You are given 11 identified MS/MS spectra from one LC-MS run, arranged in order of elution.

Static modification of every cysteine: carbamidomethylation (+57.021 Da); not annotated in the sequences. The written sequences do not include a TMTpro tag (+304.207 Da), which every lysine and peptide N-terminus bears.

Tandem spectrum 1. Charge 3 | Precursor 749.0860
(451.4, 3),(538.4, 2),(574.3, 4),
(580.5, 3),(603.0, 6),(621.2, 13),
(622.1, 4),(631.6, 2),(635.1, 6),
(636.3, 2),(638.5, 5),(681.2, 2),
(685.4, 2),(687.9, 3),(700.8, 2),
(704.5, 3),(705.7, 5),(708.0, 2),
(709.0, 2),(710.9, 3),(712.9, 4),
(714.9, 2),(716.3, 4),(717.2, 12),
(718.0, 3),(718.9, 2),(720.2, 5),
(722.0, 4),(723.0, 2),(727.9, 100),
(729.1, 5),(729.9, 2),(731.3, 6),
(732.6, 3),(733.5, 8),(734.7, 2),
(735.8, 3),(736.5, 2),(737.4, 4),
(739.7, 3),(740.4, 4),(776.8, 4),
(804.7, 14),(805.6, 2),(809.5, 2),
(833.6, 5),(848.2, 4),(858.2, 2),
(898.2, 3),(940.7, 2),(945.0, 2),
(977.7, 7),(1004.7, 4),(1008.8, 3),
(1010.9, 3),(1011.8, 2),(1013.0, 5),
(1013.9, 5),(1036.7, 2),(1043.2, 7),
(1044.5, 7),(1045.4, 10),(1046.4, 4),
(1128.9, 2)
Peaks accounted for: y10²⁺ 804.7 | y7 977.7 | y1 451.4 | y5 809.5
Shortlist:
* AM(+15.99)DTPKPAGGDEK, 0.90
Chemical formula: C78[13C]21H164N18[15N]6O31S | Matched intensity: 7% | Bonds covered: 4 of 12 | Taxon: Homo sapiens | Stretches of unproven order: A1-D3, T4-K6, P7-A8, G9-E12

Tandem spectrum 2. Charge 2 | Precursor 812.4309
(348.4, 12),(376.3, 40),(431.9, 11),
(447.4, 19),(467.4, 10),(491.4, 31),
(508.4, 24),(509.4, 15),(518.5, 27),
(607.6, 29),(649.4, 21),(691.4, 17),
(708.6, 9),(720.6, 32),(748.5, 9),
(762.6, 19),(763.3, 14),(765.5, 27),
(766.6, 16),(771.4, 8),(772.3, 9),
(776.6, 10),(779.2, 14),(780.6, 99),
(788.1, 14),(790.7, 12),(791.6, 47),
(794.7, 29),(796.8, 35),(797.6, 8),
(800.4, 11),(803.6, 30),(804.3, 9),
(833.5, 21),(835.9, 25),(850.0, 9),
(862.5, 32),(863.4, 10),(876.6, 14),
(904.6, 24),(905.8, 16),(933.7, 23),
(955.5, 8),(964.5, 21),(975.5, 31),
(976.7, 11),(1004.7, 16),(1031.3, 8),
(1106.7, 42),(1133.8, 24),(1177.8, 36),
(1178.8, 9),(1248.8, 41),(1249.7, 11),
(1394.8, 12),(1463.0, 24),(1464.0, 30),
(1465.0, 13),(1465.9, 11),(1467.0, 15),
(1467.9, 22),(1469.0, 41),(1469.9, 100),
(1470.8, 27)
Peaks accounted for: b6 791.6 | y11 1106.7 | y13 1248.8 | b1 376.3 | y12 1177.8 | b7 862.5 | b5 720.6 | y10 975.5 | y4 491.4 | parent-H2O²⁺ 803.6 | b3 518.5 | y9 904.6 | b10 1133.8 | b8 933.7 | b4 649.4 | y8 833.5 | b2 447.4 | y7 762.6 | y6 691.4 | b9 1004.7 | a1 348.4 | y13 isotope 1249.7 | y10 isotope 976.7 | b7 isotope 863.4 | y12 isotope 1178.8
Shortlist:
* AAAMAAAAAETSQR, 0.99
Chemical formula: C60[13C]7H115N19[15N]2O23S | Matched intensity: 43% | Bonds covered: 10 of 13 | Taxon: Homo sapiens | Stretches of unproven order: T11-R14

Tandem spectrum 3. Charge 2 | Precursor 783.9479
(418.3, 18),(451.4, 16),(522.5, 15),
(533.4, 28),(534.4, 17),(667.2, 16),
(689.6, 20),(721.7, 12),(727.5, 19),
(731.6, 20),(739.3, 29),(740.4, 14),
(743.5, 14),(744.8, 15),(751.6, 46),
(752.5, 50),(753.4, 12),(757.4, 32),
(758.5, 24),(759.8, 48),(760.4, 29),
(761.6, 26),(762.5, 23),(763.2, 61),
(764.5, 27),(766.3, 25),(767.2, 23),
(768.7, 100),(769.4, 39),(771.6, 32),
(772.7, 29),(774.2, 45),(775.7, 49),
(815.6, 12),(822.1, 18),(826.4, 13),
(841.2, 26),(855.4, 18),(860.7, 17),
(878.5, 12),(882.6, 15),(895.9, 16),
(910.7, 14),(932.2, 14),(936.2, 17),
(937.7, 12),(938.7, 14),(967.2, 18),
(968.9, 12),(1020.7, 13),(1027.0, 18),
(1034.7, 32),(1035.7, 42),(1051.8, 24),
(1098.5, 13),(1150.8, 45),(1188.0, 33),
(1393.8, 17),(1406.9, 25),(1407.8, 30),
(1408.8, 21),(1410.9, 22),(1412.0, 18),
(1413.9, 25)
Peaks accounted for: y8 1034.7 | b4-NH3 757.4 | b2 533.4 | y3 or b1 418.3 | b5 937.7
Shortlist:
* LDQIYLVNER, 0.85
* something else, 0.15
Chemical formula: C64[13C]7H116N16[15N]2O21 | Matched intensity: 8% | Bonds covered: 2 of 9 | Taxon: Homo sapiens | Stretches of unproven order: L1-D2, Q3-Y5, L6-R10

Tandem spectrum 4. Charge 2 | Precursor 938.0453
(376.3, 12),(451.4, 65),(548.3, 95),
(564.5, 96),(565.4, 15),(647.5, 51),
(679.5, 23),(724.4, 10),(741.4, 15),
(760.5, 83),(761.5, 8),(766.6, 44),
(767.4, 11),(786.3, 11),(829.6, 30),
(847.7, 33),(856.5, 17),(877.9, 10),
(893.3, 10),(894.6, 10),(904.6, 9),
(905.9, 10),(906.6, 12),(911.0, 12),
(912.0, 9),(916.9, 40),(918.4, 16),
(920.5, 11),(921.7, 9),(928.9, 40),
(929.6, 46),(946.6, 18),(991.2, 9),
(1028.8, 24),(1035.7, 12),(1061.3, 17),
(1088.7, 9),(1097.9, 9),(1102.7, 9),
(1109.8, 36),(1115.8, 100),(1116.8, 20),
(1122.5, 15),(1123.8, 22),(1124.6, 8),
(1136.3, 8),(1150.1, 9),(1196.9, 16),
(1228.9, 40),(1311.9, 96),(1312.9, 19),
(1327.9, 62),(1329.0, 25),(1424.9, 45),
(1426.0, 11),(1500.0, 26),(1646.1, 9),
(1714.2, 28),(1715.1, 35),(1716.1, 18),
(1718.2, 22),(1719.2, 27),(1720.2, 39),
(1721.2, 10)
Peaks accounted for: y7 1115.8 | b10 1311.9 | y2 564.5 | b3 548.3 | b5 760.5 | y1 451.4 | y9 1327.9 | b4 647.5 | b11 1424.9 | y4 766.6 | y8 1228.9 | parent-H2O²⁺ 928.9 | b8 1109.8 | b6 847.7 | b6-H2O 829.6 | y11 1500.0 | y9 isotope 1329.0 | y6 1028.8 | y3 679.5 | y7 isotope 1116.8 | b10 isotope 1312.9 | b7 946.6 | b9 1196.9 | y2 isotope 565.4 | b1 376.3 | y4 isotope 767.4 | b5 isotope 761.5
Shortlist:
* AGDVISVYSDIK, 0.99
Chemical formula: C72[13C]14H141N15[15N]4O26 | Matched intensity: 66% | Bonds covered: 10 of 11 | Taxon: Homo sapiens | Stretches of unproven order: G2-D3

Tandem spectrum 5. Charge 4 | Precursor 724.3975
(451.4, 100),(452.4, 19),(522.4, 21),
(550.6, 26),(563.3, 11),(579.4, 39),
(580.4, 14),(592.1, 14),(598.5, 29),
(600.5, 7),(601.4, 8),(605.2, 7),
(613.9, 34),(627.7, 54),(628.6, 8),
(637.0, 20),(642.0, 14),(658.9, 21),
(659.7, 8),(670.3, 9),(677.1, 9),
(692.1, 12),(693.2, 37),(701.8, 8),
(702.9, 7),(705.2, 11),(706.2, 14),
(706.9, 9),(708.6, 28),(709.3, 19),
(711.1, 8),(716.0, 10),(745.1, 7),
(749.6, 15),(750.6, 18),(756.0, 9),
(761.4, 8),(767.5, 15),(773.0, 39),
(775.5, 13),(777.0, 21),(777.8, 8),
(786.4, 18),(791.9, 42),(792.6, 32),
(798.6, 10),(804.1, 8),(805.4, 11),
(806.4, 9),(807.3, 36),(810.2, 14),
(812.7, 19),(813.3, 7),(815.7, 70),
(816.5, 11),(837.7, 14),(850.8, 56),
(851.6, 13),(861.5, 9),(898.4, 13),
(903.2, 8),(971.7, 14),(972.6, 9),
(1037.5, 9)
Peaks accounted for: y1 451.4 | b14²⁺ 850.8 | y3 579.4 | b13²⁺ 807.3 | y10²⁺ 598.5 | y2 522.4 | y1 isotope 452.4 | y14²⁺ 812.7 | b12²⁺ 750.6 | y3 isotope 580.4 | b17²⁺ 971.7 | b5 775.5 | y16²⁺ 898.4 | y6-NH3 805.4 | y13²⁺ 756.0
Shortlist:
* ALATNPNLTALDISGNAMGDAGAK, 0.90
Chemical formula: C111[13C]14H210N30[15N]4O41S | Matched intensity: 34% | Bonds covered: 11 of 23 | Taxon: Homo sapiens | Stretches of unproven order: A1-N5, P6-L8, T9-A10, G15-A17, M18-A21

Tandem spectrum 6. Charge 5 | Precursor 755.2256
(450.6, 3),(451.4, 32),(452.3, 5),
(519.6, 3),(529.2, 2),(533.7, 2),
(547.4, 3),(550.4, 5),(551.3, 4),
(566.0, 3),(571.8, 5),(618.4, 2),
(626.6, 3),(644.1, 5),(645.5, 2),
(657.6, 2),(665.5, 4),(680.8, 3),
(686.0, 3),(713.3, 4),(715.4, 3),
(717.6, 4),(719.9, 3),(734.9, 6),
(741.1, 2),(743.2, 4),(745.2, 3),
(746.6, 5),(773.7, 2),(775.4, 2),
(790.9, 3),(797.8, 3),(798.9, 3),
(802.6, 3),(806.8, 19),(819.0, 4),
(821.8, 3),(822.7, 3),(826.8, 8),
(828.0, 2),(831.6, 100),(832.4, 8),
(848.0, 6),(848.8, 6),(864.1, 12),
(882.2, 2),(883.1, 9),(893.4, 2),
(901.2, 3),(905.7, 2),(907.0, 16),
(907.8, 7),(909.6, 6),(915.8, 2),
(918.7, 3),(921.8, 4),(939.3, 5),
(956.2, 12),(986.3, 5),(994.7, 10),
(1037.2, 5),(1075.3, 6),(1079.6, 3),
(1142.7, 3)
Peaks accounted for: y1 451.4 | b19³⁺ 907.0 | b18³⁺ 864.1 | b20³⁺ 956.2 | y1 isotope 452.3 | y2 550.4
Shortlist:
* VEANSTLLNVHIVFEGEKEFDQNVK, 0.98
Chemical formula: C151[13C]21H274N36[15N]6O51 | Matched intensity: 20% | Bonds covered: 5 of 24 | Taxon: Homo sapiens | Stretches of unproven order: V1-K18, D21-N23

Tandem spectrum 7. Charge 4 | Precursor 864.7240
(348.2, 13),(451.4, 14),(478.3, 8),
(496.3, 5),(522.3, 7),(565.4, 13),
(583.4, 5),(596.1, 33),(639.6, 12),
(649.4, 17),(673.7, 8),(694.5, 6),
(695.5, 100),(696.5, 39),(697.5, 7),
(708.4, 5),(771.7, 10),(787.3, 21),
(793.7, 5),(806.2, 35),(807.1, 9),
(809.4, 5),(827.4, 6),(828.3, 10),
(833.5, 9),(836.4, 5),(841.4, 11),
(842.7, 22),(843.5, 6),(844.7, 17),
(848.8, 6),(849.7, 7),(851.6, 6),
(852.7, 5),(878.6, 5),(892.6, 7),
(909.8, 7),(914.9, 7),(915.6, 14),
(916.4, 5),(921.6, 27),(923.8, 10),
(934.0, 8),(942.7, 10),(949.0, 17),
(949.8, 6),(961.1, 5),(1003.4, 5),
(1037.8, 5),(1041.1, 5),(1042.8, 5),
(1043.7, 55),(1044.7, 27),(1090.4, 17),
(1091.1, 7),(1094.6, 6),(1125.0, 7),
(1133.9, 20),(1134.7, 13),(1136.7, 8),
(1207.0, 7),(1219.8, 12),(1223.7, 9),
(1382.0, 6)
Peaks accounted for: y3 695.5 | b8 1043.7 | y3 isotope 696.5 | b14²⁺ 806.2 | y8²⁺ 596.1 | b8 isotope 1044.7 | y12²⁺ 787.3 | b21²⁺ 1133.9 | b4 649.4 | y13²⁺ 844.7 | b20²⁺ 1090.4 | y1 451.4 | y3²⁺ 348.2 | y9²⁺ 639.6 | b17²⁺ 942.7 | y15²⁺ 923.8 | b6 833.5 | b15²⁺ 849.7 | y18²⁺ 1094.6 | y5-NH3 878.6
Shortlist:
* DSAAPSPIPGADNLSADPVVSPPTSIPFK, 0.90
Chemical formula: C143[13C]14H249N33[15N]4O49 | Matched intensity: 56% | Bonds covered: 12 of 28 | Taxon: Homo sapiens | Stretches of unproven order: D1-A4, P5-S6, P7-I8, P9-A11, D12-L14, P18-V20, P22-I26, P27-F28

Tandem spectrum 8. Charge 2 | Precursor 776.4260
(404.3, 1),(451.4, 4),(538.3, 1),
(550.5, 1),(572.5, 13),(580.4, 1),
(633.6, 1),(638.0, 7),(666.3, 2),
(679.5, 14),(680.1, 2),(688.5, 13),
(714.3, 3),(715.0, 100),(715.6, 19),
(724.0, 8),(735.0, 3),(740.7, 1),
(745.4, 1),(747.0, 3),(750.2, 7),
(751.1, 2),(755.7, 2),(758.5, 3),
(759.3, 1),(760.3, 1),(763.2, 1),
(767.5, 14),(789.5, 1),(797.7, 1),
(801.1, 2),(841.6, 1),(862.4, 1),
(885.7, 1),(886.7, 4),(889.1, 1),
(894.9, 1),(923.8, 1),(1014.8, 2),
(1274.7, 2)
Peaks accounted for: parent-H2O²⁺ 767.5 | b5 886.7 | b6 1014.8
Shortlist:
* VQQLLQEMTAS, 0.90
Chemical formula: C60[13C]7H115N15[15N]2O22S | Matched intensity: 8% | Bonds covered: 2 of 10 | Taxon: Homo sapiens | Stretches of unproven order: V1-L5, E7-S11

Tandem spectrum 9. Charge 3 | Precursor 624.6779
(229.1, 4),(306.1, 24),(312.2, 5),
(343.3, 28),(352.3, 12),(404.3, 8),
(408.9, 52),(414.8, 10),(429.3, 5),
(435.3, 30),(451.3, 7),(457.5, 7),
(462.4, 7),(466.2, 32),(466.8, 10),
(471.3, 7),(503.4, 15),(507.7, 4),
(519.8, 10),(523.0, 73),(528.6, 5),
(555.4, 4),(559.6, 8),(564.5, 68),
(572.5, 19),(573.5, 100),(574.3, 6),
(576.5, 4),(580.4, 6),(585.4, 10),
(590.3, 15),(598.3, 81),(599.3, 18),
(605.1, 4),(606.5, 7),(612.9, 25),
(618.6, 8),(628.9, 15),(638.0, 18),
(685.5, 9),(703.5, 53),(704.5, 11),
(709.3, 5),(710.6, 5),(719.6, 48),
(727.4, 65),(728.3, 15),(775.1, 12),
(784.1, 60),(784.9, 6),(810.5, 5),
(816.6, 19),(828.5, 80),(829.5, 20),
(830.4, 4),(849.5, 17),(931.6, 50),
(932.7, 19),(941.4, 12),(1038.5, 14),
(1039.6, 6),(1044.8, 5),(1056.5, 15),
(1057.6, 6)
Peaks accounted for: b8²⁺ 573.5 | y4 598.3 | y6 828.5 | b7²⁺ 523.0 | b8-H2O²⁺ 564.5 | y5 727.4 | b11²⁺ 784.1 | b4 703.5 | b5²⁺ 408.9 | b6 931.6 | b10²⁺ 719.6 | b6²⁺ 466.2 | y3 435.3 | y2 306.1 | y6 isotope 829.5 | b3-H2O 572.5 | b6 isotope 932.7 | b5 816.6 | b9²⁺ 638.0 | y4 isotope 599.3 | b12²⁺ 849.5 | b2 503.4 | b3 590.3 | b9-H2O²⁺ 628.9 | y8 1056.5 | y5 isotope 728.3 | y8-H2O 1038.5 | y7 941.4 | b4²⁺ 352.3 | b11-H2O²⁺ 775.1 | b4 isotope 704.5 | y9²⁺ 585.4 | y8-H2O²⁺ 519.8 | y6²⁺ 414.8 | y11²⁺ or b4-H2O 685.5 | b1 404.3 | y7-H2O²⁺ 462.4 | y7²⁺ 471.3 | y8 isotope 1057.6 | y8-H2O isotope 1039.6 | b7 1044.8 | y5-H2O 709.3 | y9-H2O²⁺ 576.5
Shortlist:
* VVSLLDLTEYEMR, 0.99
Chemical formula: C77[13C]7H139N17[15N]2O26S | Matched intensity: 88% | Bonds covered: 12 of 12 | Taxon: Homo sapiens | Stretches of unproven order: none

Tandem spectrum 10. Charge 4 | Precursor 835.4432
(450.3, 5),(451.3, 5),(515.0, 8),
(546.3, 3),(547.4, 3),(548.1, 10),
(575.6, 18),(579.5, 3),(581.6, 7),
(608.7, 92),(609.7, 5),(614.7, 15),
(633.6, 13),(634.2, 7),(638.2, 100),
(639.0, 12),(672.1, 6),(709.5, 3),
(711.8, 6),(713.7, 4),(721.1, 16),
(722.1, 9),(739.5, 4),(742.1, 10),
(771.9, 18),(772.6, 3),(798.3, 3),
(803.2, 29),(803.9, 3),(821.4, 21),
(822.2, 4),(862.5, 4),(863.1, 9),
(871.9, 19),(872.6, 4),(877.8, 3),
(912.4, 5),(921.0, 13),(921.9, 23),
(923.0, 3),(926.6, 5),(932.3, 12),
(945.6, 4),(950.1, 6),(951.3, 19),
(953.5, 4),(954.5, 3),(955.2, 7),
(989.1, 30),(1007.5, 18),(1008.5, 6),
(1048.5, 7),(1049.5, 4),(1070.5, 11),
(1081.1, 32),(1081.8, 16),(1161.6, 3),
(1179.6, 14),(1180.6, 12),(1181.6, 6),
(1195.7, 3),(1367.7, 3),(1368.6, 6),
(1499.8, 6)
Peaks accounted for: b6²⁺ 638.2 | b15²⁺ 1081.1 | b10²⁺ 821.4 | b11²⁺ 871.9 | b14²⁺ 1007.5 | b9²⁺ 771.9 | y10 1179.6 | b12²⁺ 921.0 | y10 isotope 1180.6 | y8 953.5 | y6 709.5 | y5 546.3
Shortlist:
* YGAFVKPAVVTVGDFPEEDYGLDEI, 0.90
Chemical formula: C143[13C]14H234N28[15N]4O47 | Matched intensity: 34% | Bonds covered: 10 of 24 | Taxon: Homo sapiens | Stretches of unproven order: Y1-K6, P7-V9, G13-D14, P16-E17, E18-D19, G21-I25

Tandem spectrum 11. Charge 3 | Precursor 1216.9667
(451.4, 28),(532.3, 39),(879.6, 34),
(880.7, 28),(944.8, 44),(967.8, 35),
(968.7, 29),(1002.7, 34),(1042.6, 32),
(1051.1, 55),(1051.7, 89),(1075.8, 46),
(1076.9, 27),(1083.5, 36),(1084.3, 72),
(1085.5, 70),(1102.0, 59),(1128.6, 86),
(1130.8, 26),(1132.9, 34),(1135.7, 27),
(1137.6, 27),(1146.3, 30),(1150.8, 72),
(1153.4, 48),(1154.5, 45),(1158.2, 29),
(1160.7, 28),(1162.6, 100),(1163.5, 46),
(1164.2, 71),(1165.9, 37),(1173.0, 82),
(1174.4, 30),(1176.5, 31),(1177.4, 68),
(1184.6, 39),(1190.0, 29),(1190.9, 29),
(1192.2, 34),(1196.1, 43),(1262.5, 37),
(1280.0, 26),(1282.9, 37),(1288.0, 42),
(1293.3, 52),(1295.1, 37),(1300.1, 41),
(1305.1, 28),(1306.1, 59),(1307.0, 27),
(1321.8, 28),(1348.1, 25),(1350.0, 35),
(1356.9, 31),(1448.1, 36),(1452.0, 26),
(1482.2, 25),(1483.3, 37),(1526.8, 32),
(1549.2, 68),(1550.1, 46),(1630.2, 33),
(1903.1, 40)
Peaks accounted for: b8 1173.0 | b12 1549.2 | y17²⁺ or y7 1102.0 | b12 isotope 1550.1 | b7 1075.8 | b15-H2O²⁺ 944.8 | y21²⁺ 1288.0 | y19²⁺ 1165.9 | b11 1448.1 | y6 1002.7 | b26-H2O²⁺ 1526.8 | y1 451.4 | b7 isotope 1076.9
Shortlist:
* MLLANIDPFGATPFIDPDLDSVDGYSEK, 0.90
Chemical formula: C153[13C]14H256N32[15N]4O52S | Matched intensity: 22% | Bonds covered: 7 of 27 | Taxon: Homo sapiens | Stretches of unproven order: M1-D7, G10-A11, P13-V22, D23-E27

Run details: The sample under study is from Homo sapiens. The study maps protein targets of stereochemically defined, alkyne-tagged tryptoline acrylamide electrophiles (stereoprobes) in human cancer cells. It combines protein-directed and cysteine-directed activity-based protein profiling of compound-treated cells. Each run appears to combine several compound treatments in one multiplexed sample. Human cancer cells treated with alkynylated stereoprobes; labelled proteins enriched and analysed by multiplexed chemoproteomic LC-MS/MS on Orbitrap Fusion/Eclipse. enzyme=trypsin. Ions fragmented via CID. Fragments were measured at unit resolution, so match them within 0.5 m/z.